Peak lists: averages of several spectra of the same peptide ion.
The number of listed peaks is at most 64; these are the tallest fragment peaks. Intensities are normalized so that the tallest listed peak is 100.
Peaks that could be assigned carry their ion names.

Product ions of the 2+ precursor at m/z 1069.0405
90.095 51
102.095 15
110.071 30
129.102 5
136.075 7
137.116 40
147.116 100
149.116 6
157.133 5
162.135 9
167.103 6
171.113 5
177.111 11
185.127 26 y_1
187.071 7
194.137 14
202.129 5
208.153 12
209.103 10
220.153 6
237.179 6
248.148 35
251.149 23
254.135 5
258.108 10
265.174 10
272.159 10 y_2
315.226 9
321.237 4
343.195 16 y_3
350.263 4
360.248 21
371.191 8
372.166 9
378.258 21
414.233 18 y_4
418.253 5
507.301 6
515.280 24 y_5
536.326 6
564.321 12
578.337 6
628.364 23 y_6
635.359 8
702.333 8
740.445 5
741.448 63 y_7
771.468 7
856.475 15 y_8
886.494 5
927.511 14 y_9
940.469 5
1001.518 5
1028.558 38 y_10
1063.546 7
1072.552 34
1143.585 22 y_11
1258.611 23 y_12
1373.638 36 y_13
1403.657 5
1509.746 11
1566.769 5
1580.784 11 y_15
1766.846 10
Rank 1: KAIDEAK[Label:13C(6)15N(2)]DDDTADILTAASR[Label:13C(6)15N(4)] [99%]
PTMs: a heavy SILAC label on K7 and a heavy SILAC label on R20 | Intensity explained: 34% | Backbone bonds with an ion: 14 of 19

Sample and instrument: The sample derives from Escherichia coli. Frag. method: HCD.